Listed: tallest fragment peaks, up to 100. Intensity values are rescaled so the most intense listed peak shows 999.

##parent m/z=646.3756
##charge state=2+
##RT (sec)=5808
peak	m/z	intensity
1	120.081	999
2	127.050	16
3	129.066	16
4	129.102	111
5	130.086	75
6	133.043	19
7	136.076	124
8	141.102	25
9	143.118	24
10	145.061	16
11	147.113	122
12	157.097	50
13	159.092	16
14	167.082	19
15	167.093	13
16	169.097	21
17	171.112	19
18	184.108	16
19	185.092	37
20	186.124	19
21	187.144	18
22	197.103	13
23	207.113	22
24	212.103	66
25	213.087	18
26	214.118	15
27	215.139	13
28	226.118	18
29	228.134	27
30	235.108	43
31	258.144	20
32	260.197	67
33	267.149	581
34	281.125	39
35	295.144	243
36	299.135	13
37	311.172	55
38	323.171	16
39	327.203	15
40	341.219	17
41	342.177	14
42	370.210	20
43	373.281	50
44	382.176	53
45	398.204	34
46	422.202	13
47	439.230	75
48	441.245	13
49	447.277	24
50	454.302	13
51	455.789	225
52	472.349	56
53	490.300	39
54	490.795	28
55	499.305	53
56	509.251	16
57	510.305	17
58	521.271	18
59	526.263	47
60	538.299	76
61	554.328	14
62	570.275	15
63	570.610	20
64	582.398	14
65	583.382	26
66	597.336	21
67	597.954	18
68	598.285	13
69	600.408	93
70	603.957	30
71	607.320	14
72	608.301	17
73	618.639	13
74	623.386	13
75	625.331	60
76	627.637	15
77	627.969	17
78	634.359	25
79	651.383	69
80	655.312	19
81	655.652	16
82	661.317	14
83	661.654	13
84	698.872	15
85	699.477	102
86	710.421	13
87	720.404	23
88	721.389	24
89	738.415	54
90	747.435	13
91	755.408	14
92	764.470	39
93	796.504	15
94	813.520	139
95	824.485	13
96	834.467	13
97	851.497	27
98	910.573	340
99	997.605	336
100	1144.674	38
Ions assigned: 147.113 [y1+] | 260.197 [y2+] | 373.281 [y3+] | 472.349 [y4+] | 600.408 [y5+] | 699.477 [y6+] | 813.520 [y7+] | 910.573 [y8+] | 455.789 [y8++] | 997.605 [y9+] | 499.305 [y9++] | 1144.674 [y10+] | 295.144 [b2+] | 382.176 [b3+] | 129.102 [y1-H2O+] | 130.086 [y1-NH3+] | 583.382 [y5-NH3+] | 447.277 [y8-NH3++] | 490.300 [y9-H2O++] | 490.795 [y9-NH3++] | 267.149 [a2+] | 157.097 [internal SP-CO] | 167.082 [internal SP-H2O] | 184.108 [internal PN-CO] | 185.092 [internal SP] | 186.124 [internal NV-CO] | 207.113 [internal FS-CO] | 212.103 [internal PN] | 214.118 [internal NV] | 228.134 [internal VQ] | 235.108 [internal FS] | 281.125 [internal SPN-H2O] | 299.135 [internal SPN] | 311.172 [internal PNV] | 327.203 [internal VQV] | 341.219 [internal QVL] | 342.177 [internal NVQ] | 398.204 [internal SPNV] | 439.230 [internal PNVQ] | 441.245 [internal NVQV] | 454.302 [internal QVLL] | 538.299 [internal PNVQV] | 651.383 [internal PNVQVL] | 120.081 [imm. F]
Match: FFSPNVQVLLK [0.99]
Modifications: none | Formula: C63H98N14O15 | Monoisotopic mass: 1290.7336 Da | Share of listed intensity explained: 79% | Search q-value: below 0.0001 | Neutral mass: 1290.737 Da | Order taken from the database: none

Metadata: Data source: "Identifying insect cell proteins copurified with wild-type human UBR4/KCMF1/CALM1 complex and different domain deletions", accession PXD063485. Sample organism: Trichoplusia ni. Recorded for this sample: strain: High Five cells; material: purified recombinant human UBR4/KCMF1/CALM1 complex with copurified insect proteins; extract: HisTrap affinity and size-exclusion purification. Enzyme used for proteolysis: trypsin. Acquired on Orbitrap Exploris 480 with HCD.